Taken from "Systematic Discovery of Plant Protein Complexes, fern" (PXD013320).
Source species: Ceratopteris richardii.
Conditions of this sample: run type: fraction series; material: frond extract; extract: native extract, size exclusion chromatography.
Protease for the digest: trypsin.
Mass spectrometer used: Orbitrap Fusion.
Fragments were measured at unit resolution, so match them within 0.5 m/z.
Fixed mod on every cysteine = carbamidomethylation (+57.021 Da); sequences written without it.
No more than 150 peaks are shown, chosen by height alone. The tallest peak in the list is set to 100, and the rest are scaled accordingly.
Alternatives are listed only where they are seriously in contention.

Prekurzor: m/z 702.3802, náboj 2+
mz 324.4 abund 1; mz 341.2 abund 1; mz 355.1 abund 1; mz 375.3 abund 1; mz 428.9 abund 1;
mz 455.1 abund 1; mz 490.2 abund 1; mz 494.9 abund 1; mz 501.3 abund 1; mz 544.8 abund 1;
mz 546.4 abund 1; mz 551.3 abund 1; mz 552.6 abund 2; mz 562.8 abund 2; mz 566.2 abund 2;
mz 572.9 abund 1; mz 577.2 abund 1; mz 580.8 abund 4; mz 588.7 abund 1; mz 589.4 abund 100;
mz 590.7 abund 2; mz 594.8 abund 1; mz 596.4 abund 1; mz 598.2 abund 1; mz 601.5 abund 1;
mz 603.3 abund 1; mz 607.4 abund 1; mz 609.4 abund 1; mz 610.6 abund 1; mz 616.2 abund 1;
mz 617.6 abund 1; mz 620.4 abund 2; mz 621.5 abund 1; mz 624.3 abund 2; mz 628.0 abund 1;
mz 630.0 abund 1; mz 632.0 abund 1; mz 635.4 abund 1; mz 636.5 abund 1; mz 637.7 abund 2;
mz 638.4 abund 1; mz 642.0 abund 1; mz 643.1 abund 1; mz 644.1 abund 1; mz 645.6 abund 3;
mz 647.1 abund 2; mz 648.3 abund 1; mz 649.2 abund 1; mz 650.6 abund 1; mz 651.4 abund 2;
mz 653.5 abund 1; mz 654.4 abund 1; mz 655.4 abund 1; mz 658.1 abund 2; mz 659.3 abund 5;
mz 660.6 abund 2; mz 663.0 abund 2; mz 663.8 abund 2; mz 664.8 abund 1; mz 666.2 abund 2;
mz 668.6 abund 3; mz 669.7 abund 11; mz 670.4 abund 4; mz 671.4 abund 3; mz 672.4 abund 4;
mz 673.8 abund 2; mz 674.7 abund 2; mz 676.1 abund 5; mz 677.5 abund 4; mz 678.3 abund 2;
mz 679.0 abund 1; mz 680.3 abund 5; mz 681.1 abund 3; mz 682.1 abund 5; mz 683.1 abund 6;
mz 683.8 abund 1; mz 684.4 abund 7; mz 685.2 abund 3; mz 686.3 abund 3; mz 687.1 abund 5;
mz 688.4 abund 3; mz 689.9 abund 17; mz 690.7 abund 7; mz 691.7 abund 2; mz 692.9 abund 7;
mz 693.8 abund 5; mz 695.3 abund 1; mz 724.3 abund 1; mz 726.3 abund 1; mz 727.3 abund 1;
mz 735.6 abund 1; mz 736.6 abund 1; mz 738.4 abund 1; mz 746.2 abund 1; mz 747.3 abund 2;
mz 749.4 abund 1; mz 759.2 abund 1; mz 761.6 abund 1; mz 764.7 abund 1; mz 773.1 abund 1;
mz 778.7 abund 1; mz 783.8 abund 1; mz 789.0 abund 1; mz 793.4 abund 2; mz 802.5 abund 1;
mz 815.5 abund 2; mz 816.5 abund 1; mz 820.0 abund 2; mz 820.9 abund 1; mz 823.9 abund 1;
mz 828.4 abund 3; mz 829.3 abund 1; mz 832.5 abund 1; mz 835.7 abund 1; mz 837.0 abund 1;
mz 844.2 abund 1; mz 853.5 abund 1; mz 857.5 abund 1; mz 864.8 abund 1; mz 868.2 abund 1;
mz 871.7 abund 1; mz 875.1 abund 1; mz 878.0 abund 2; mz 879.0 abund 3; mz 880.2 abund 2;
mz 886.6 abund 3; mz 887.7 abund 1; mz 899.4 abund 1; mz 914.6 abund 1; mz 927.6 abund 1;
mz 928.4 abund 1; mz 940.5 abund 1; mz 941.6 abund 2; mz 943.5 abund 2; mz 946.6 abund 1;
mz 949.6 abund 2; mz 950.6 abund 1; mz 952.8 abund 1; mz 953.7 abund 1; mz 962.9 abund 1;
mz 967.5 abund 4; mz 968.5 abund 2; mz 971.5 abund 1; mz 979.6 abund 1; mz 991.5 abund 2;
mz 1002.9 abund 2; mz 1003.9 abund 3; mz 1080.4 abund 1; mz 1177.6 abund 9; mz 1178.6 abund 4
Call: LLPLNEFSDSLR
Assignment confidence: strong
Mods: none; Formula: C63H102N16O20; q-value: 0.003; From protein: phenylalanine--tRNA ligase (KP509_07G036000, A0A8T2UDW8); Position in protein: 395-406; Observed mass: 1402.746 Da
Matched peaks: 589.4 y10^2, 680.3 b6, 967.5 y8, 968.5 y8 iso1, 1177.6 y10, 1178.6 y10 iso1